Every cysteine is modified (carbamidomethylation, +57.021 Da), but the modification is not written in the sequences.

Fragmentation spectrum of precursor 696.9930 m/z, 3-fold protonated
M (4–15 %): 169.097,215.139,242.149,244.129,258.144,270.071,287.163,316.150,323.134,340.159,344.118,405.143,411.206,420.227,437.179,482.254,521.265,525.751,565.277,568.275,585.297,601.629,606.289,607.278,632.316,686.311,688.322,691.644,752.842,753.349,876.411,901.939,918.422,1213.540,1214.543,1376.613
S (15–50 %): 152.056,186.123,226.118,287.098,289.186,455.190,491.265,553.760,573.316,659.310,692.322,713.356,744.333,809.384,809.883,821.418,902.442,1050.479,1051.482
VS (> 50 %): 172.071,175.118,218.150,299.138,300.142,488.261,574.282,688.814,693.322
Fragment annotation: 218.150 y2 | 289.186 y3 | 420.227 y4 | 491.265 y5 | 606.289 y6 | 693.322 y7 | 821.418 y8 | 1050.479 y10 | 525.751 y10 2+ | 1213.540 y11 | 607.278 y11 2+ | 1376.613 y12 | 688.814 y12 2+ | 752.842 y13 2+ | 809.384 y14 2+ | 901.939 y16 2+ | 601.629 y16 3+ | 172.071 b2 | 287.098 b3 | 344.118 b4 | 585.297 b6 | 713.356 b7 | 876.411 b8 | 918.422 y9-H2O | 744.333 y13-NH3 2+ | 270.071 b3-NH3 | 455.190 b5-NH3 | 568.275 b6-NH3 | 186.123 internal GK | 242.149 internal IQ | 244.129 internal DK | 405.143 internal SDAM | 753.349 y13 2+ M+1 | 809.883 y14 2+ M+1 | 902.442 y16 2+ M+1 | 1051.482 y10 M+1 | 1214.543 y11 M+1
Match: NGDGKIQYYNDKSDAMAAK
How sure: high, 99%
Modifications: none; Calculated monoisotopic mass: 2087.9582 Da; Precursor mass error: -0.5 ppm; Intensity explained: 56%; Bond coverage: 15 of 18; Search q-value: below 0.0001; From protein: Sodium/solute symporter family protein (SPO1810, Q5LSF8); Position in protein: 349-367; Measured neutral mass: 2087.957 Da; Residues whose order the peaks leave open: N1-G2, N10-D11, A18-K19

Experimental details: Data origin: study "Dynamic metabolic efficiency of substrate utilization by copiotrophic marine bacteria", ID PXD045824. Species in the dataset: Alteromonas macleodii and Ruegeria pomeroyi DSS-3. Experimental condition: strain: DSS-3; material: cells; medium: acetate. The digest was prepared with trypsin. Acquisition was done on Orbitrap Fusion.